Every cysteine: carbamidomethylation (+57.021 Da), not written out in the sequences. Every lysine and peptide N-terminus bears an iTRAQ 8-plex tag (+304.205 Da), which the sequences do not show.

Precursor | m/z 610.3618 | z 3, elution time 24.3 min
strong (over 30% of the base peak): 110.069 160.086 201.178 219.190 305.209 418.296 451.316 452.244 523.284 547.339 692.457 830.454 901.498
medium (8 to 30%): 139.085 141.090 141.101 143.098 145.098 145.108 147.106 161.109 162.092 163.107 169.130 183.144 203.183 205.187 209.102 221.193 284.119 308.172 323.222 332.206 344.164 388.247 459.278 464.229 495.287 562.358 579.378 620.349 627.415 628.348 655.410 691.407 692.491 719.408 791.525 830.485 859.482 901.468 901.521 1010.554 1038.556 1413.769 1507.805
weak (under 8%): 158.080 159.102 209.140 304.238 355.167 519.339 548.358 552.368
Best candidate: IEPADAHVLQK
Assignment confidence: 99%
Not ruled out: none
Modified residues: only the fixed ones | Theoretical neutral mass: 1828.0668 Da | Intensity explained: 39% | Cleavages seen: 8 of 10 | From protein: N-alpha-acetyltransferase 50 (Naa50, Q6PGB6) | Location: 142-152 | Order taken from the database: P3-D5
Peak identities: 110.069 (Imm-H), 901.498 (b6), 830.454 (b5), 547.339 (b2), 418.296 (b1), 692.457 (y3), 451.316 (y1), 562.358 (y2-17), 579.378 (y2), 1038.556 (b7), 791.525 (y4), 1010.554 (a7), 308.172 (int. AHV), 519.339 (a2)

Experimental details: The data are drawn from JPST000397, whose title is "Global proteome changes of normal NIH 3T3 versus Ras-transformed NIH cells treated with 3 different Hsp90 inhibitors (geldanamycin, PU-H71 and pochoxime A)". The sample material stems from Mus musculus. The proteins were cleaved with trypsin. Instrument | TripleTOF 5600.